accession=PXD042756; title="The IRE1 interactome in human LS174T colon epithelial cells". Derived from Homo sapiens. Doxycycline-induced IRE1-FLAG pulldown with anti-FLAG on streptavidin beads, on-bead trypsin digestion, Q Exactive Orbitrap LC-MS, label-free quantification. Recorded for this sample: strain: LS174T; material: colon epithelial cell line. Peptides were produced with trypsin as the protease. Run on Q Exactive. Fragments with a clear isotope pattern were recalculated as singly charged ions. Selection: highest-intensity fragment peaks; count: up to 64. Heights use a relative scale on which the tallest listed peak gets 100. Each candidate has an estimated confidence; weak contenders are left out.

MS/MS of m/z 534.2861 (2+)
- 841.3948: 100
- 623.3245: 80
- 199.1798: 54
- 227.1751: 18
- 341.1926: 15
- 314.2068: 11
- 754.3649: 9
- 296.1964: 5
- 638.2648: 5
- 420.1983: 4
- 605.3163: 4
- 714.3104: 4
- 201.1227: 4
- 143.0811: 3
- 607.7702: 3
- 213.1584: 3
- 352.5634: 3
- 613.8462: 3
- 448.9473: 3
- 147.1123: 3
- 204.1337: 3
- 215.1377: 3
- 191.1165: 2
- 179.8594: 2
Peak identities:
ion	m/z
y1+	147.11
y2+	204.13
y3+	341.19
y6+	623.32
y7+	754.36
y8+	841.39
b2+	227.18
b3+	314.21
b3-H2O+	296.20
a2+	199.18
internal IS	201.12
internal PNAH	420.20
Proposed sequence: LISMPNAHGK
Est. probability: 99%
Mods: none; Elemental formula: C46H78N14O13S; Precursor error: -1.6 ppm; Explained intensity: 89%; Cleavages seen: 6 of 9; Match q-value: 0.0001; Protein match: Serine/threonine-protein kinase/endoribonuclease IRE1 (ERN1, O75460); Species: Homo sapiens; Cleavage: one end was not made by the enzyme